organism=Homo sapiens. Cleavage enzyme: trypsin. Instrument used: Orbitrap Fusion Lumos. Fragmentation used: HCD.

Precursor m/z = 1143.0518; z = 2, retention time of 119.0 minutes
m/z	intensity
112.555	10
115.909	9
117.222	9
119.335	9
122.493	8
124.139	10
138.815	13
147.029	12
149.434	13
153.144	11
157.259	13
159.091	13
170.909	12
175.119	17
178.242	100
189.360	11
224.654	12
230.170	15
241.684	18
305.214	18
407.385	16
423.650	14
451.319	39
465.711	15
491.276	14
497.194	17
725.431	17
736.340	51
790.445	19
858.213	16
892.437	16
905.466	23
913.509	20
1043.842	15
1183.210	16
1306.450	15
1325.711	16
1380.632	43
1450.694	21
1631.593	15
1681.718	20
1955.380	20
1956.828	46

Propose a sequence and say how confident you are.
[+304.2071]-GELWDTC[+57.0215]NIGVPWYDR
Estimated confidence: near certain
Also possible: none

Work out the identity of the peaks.
* 159.091 = immonium W
* 175.119 = y(1)
* 305.214 = tag ion
* 491.276 = b(2)
* 736.340 = y(5)
* 790.445 = b(4)
* 892.437 = y(7)
* 905.466 = b(5)
* 1380.632 = y(11)
* 1450.694 = b(10)

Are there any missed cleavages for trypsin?
No missed cleavages.